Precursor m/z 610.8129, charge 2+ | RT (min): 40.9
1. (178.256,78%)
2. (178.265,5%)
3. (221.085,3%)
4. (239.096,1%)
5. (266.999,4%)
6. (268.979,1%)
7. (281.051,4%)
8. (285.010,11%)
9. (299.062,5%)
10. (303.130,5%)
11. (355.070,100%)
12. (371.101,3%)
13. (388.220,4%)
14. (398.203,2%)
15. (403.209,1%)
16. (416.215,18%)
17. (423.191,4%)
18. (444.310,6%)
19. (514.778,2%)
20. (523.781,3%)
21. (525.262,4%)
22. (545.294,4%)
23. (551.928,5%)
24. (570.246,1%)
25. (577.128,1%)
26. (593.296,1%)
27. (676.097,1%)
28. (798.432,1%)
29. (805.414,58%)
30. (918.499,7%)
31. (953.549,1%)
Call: SSQLPVSVM[+15.9949]EK
Assignment confidence: highly likely
Also possible: n/a
Elemental formula: C51H89N13O19S
Error: -0.5 ppm
Share of listed intensity explained: 31%
Bond coverage: 4 of 10
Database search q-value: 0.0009
Source protein: Solute carrier organic anion transporter family member 1C1 (SLCO1C1, Q9NYB5)
Taxon: Homo sapiens
Peak annotations: y3 at 423.191, y7 at 805.414, y7(2+) at 403.209, y8 at 918.499, y9(2+) at 523.781, b3 at 303.130, b4 at 416.215, b8 at 798.432, y5-CH4SO at 545.294, y9-H2O(2+) at 514.778, b4-H2O at 398.203, a4 at 388.220

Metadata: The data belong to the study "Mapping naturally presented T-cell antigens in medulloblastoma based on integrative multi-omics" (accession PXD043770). Derived from Homo sapiens. Immunopeptidomics atlas of medulloblastoma: HLA class I and class II peptides were immunoprecipitated from tumors of patients and sequenced by LC-MS/MS to find tumor-associated antigens, compared against a benign immunopeptidome database and integrated with transcriptomic and epigenetic data. Each tumor gives HLA class I and, for some, class II eluates, often with repeated injections. The sample: material: brain tumor tissue; clinical group: medulloblastoma; extract: HLA class I immunoprecipitation (W6/32). The samples were not digested with a protease. Data were collected with CID fragmentation on Orbitrap Fusion Lumos.